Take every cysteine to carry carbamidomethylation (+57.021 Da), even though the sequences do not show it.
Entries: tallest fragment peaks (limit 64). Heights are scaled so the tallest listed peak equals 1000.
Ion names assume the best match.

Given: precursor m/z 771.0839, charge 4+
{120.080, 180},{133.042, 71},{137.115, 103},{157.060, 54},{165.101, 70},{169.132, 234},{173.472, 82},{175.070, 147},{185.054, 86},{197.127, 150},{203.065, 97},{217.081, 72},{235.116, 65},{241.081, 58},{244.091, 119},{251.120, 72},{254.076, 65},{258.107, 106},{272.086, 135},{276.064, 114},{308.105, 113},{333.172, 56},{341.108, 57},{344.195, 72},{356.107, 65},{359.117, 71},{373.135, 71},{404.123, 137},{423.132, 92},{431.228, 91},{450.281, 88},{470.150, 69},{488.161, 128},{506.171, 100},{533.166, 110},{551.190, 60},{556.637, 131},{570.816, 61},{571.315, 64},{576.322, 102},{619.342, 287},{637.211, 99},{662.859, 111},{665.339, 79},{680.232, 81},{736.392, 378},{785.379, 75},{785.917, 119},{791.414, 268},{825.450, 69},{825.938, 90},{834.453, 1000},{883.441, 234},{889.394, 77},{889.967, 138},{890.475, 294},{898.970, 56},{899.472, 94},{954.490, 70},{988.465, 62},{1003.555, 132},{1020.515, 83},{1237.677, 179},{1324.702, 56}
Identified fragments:
120.080	imm. F
133.042	imm. C(cam)
169.132	internal PV-CO
175.070	a2
185.054	b2-H2O
197.127	internal PV
203.065	b2
217.081	internal SE
235.116	internal PH
244.091	internal DQ
258.107	internal QE
272.086	b3-H2O
276.064	internal CD
308.105	internal FC
344.195	internal PVF
359.117	b4-H2O
373.135	internal DQE
404.123	internal CDQ
423.132	internal FCD
431.228	internal PVFS
450.281	y3
488.161	b5-H2O
506.171	b5
533.166	internal CDQE
551.190	internal FCDQ
570.816	y10-H3PO4 2+
571.315	y10-H3PO4 2+ isotope
576.322	y5-H3PO4
619.342	y11-H3PO4 2+
637.211	b6
662.859	y12-H3PO4 2+
665.339	internal PVFSPH
736.392	y13-H3PO4 2+
785.379	y13 2+
791.414	y7-H3PO4
834.453	y15-H3PO4 2+
883.441	y15 2+
889.394	y7
890.475	y8-H3PO4
898.970	y16-H3PO4 2+
899.472	y16-H3PO4 2+ isotope
988.465	y8
1020.515	y18-H3PO4 2+
1237.677	y11-H3PO4
1324.702	y12-H3PO4
Proposed sequence: DSSSEMFCDQEPVFSPHLVSQGS[Phospho]FRK [0.90]; or DSSSEMFCDQEPVFSPHLVS[Phospho]QGSFRK [0.10]
Localization is not certain.
Precursor error: +0.6 ppm
Share of listed intensity explained: 80%
Bond coverage: 8 of 25
Species: Homo sapiens
Observed mass: 3080.306 Da

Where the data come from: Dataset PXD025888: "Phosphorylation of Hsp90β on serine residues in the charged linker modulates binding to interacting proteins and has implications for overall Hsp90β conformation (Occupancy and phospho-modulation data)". Origin (species): Homo sapiens. Instrument for these spectra: Orbitrap Fusion.